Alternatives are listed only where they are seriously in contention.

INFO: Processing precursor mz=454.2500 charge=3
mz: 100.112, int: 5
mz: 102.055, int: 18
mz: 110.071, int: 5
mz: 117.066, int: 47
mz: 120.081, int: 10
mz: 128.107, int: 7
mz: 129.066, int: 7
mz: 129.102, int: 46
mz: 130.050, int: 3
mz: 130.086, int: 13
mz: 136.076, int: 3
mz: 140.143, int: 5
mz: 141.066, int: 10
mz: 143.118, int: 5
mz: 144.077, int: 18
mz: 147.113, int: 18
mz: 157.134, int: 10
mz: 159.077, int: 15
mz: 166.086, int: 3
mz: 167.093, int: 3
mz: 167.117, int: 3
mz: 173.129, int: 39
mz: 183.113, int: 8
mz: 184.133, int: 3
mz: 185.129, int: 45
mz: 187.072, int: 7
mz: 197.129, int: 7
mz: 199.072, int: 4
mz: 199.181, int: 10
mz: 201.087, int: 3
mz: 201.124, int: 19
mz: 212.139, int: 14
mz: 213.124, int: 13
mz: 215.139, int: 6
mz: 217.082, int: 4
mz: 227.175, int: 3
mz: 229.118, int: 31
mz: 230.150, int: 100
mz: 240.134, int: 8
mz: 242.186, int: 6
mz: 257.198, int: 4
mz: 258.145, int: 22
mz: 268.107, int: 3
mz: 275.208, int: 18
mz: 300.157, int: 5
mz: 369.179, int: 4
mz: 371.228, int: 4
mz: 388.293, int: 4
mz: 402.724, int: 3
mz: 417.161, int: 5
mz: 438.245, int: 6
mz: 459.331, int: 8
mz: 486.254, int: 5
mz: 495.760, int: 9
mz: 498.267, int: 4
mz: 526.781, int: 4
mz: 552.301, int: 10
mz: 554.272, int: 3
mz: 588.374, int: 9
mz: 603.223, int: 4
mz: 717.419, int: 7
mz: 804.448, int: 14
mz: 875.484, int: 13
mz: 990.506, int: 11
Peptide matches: {"[Carbamidomethyl]-SLLDASEEAIKK": "70%"}
Precursor neutral mass: 1359.728 Da
Ion assignments:
mz: 100.112, int: 5 [?]
mz: 102.055, int: 18 [imm E]
mz: 110.071, int: 5 [?]
mz: 117.066, int: 47 [a1]
mz: 120.081, int: 10 [?]
mz: 128.107, int: 7 [?]
mz: 129.066, int: 7 [?]
mz: 129.102, int: 46 [y1-18]
mz: 130.050, int: 3 [?]
mz: 130.086, int: 13 [y1-17]
mz: 136.076, int: 3 [?]
mz: 140.143, int: 5 [?]
mz: 141.066, int: 10 [AS-18 internal]
mz: 143.118, int: 5 [?]
mz: 144.077, int: 18 [?]
mz: 147.113, int: 18 [y1]
mz: 157.134, int: 10 [AI-28 internal]
mz: 159.077, int: 15 [AS internal]
mz: 166.086, int: 3 [?]
mz: 167.093, int: 3 [?]
mz: 167.117, int: 3 [?]
mz: 173.129, int: 39 [?]
mz: 183.113, int: 8 [?]
mz: 184.133, int: 3 [?]
mz: 185.129, int: 45 [AI internal]
mz: 187.072, int: 7 [DA internal]
mz: 197.129, int: 7 [?]
mz: 199.072, int: 4 [SE-18 internal]
mz: 199.181, int: 10 [LL-28 internal]
mz: 201.087, int: 3 [EA internal]
mz: 201.124, int: 19 [LD-28 internal]
mz: 212.139, int: 14 [?]
mz: 213.124, int: 13 [?]
mz: 215.139, int: 6 [?]
mz: 217.082, int: 4 [SE internal]
mz: 227.175, int: 3 [LL internal]
mz: 229.118, int: 31 [LD internal]
mz: 230.150, int: 100 [a2]
mz: 240.134, int: 8 [b2-18]
mz: 242.186, int: 6 [IK internal]
mz: 257.198, int: 4 [y2-18]
mz: 258.145, int: 22 [b2]
mz: 268.107, int: 3 [?]
mz: 275.208, int: 18 [y2]
mz: 300.157, int: 5 [LDA internal]
mz: 369.179, int: 4 [?]
mz: 371.228, int: 4 [b3]
mz: 388.293, int: 4 [y3]
mz: 402.724, int: 3 [y7^2+]
mz: 417.161, int: 5 [ASEE internal]
mz: 438.245, int: 6 [y8^2+]
mz: 459.331, int: 8 [y4]
mz: 486.254, int: 5 [b4]
mz: 495.760, int: 9 [y9^2+]
mz: 498.267, int: 4 [?]
mz: 526.781, int: 4 [?]
mz: 552.301, int: 10 [y10^2+]
mz: 554.272, int: 3 [?]
mz: 588.374, int: 9 [y5]
mz: 603.223, int: 4 [?]
mz: 717.419, int: 7 [y6]
mz: 804.448, int: 14 [y7]
mz: 875.484, int: 13 [y8]
mz: 990.506, int: 11 [y9]

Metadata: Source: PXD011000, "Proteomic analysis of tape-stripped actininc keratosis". The sample material stems from Homo sapiens. Recorded for this sample: material: skin stratum corneum (tape strip); clinical group: actinic keratosis lesion. Digest: trypsin. Instrument used: Q Exactive. Fragmentation used: HCD.